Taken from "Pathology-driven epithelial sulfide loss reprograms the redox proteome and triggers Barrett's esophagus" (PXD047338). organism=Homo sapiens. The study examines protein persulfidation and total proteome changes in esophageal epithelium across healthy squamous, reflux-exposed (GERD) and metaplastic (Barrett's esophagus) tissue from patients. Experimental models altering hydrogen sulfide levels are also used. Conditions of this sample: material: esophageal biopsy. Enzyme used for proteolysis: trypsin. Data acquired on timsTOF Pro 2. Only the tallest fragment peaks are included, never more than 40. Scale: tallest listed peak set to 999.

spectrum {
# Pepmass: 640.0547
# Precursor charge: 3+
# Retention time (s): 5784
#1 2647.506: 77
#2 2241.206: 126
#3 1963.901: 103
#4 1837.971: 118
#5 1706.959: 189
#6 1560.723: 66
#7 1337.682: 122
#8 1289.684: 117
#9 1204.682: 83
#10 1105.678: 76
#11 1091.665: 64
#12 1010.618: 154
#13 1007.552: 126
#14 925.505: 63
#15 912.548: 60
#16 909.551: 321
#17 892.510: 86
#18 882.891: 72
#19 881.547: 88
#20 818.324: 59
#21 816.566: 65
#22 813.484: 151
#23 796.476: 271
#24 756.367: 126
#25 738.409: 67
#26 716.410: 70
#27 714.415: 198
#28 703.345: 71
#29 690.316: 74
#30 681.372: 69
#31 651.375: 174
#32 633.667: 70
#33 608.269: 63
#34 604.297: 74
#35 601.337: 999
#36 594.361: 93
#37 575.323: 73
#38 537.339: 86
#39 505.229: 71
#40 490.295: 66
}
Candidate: LKLQGQQLPVVLPPIM[Oxidation]K - 0.90
Modifications: oxidation on M16 | Calculated monoisotopic mass: 1917.1485 Da | Matched intensity: 49% | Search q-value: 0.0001 | Measured neutral mass: 1917.142 Da | Order not shown by the fragments: L1-Q7, P13-K17
Fragment ions: 537.339 is y5-64, 594.361 is b11-17^2+, 601.337 is y5, 651.375 is b6-17, 714.415 is y6, 796.476 is b7, 813.484 is y7, 892.510 is b8-17, 909.551 is b8, 912.548 is y8, 1105.678 is b10